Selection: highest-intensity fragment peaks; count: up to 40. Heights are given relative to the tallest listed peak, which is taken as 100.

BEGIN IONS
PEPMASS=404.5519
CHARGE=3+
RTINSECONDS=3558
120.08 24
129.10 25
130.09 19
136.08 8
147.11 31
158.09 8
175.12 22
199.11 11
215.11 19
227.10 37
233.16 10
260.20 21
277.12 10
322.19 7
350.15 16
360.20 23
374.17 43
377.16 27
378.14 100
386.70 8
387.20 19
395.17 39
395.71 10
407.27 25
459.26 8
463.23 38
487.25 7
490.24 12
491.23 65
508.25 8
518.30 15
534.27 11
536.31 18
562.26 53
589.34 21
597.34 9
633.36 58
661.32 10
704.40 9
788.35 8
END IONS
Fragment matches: y1 (147.11); y2 (260.20); y3 (407.27); y4 (536.31); y5 (633.36); y6 (704.40); b3 (395.17); b4 (508.25); y1-H2O (129.10); y1-NH3 (130.09); y4-H2O (518.30); b3-H2O (377.16); b3-NH3 (378.14); b4-H2O (490.24); b4-NH3 (491.23); b5-NH3 (562.26); b7-NH3 (788.35); int. PE-CO (199.11); int. PE (227.10); int. EF (277.12); int. HLA (322.19); int. PEF (374.17); int. PEFL (487.25); imm. F (120.08)
Assignment: QEHLAPEFLK
Confidence: very strong
Other possibilities: n/a
Modifications: none
Molecular formula: C56H86N14O16
Calculated monoisotopic mass: 1210.6346 Da
Precursor error: -0.6 ppm
Matched intensity: 74%
Residues whose order the peaks leave open: Q1-H3

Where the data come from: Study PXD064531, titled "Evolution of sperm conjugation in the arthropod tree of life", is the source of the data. Recorded for this sample: organism: Cuerna striata; material: spermatostyles (pooled from several males); extract: SDS-PAGE gel slice, in-gel tryptic digest; fraction: gel slice 4. The digesting enzyme was trypsin. MS/MS acquired on Orbitrap Fusion Lumos.